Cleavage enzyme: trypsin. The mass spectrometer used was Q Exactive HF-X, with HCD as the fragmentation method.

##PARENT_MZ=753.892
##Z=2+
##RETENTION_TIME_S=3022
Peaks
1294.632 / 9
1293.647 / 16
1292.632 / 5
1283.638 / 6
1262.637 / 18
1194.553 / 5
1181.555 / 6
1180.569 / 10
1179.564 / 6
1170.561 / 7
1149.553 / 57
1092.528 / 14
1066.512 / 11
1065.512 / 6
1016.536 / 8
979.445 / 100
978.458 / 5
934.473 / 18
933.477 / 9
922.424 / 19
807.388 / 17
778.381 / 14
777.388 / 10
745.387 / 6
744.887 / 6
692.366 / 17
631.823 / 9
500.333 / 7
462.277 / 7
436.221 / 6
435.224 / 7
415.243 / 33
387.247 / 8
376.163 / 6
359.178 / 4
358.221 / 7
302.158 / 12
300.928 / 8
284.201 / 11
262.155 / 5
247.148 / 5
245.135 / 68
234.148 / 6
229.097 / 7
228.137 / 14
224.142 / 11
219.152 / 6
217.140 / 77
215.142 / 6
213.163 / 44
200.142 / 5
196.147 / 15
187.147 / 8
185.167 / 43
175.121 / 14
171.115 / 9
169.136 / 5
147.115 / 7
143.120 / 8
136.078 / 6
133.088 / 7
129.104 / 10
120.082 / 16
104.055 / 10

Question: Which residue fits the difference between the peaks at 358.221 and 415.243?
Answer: The step is 57.022; glycine (G) has residue mass 57.021 and matches it.

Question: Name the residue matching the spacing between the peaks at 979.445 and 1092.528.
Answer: The spacing comes out at 113.083. That corresponds to leucine or isoleucine (L/I), residue mass 113.084.

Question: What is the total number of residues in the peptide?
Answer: Length: 14 residues.

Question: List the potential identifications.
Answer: MIIGIGN[Deamidated]DTESISR 99%

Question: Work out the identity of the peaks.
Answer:
175.12,y1
262.16,y2
462.28,y4
692.37,y6
807.39,y7
922.42,y8
979.45,y9
1092.53,y10
1149.55,y11
1262.64,y12
631.82,y12++
245.14,b2
358.22,b3
415.24,b4
217.14,a2
387.25,a4
744.89,prec-H2O++
143.12,internal IG-CO
171.12,internal IG
228.14,internal GIG
284.20,internal IIG
104.06,immonium M
745.39,prec-H2O++ 13C

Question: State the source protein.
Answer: Holo-[acyl-carrier-protein] synthase (acpS, A0AB35FX51, Leuconostoc gelidum), residues 1 to 14 (shared; other genes: 1).